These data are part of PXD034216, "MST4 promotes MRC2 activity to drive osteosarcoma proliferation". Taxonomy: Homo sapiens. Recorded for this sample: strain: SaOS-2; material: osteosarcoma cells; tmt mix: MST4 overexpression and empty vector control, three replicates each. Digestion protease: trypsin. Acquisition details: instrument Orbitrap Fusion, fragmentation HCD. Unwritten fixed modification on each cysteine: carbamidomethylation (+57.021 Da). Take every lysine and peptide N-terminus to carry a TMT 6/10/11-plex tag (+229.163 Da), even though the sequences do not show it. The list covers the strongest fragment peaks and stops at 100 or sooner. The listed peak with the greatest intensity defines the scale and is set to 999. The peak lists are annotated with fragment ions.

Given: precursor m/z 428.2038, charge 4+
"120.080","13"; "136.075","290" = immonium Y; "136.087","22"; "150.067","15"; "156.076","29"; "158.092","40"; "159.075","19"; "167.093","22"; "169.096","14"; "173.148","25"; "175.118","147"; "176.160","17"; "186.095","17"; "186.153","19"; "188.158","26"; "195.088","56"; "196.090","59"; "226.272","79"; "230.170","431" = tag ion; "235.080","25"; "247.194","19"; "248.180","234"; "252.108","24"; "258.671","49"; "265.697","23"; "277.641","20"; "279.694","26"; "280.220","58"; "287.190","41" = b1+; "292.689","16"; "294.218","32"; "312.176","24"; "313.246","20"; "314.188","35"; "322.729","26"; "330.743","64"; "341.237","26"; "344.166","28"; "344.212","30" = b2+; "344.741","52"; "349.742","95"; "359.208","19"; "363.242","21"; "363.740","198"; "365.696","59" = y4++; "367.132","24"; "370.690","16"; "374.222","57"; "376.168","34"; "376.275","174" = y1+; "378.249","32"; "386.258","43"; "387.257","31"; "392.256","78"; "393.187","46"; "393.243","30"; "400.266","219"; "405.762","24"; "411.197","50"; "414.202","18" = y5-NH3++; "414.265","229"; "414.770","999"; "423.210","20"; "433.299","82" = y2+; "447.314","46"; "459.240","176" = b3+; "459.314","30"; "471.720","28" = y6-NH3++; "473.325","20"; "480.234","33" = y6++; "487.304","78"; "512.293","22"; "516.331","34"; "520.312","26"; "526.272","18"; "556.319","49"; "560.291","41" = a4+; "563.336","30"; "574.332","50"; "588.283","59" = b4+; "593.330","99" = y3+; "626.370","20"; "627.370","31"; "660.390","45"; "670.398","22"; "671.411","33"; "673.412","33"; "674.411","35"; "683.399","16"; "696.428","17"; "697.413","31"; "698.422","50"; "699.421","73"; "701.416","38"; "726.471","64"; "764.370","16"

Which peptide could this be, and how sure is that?
- GGDEYDNHCGK	0.99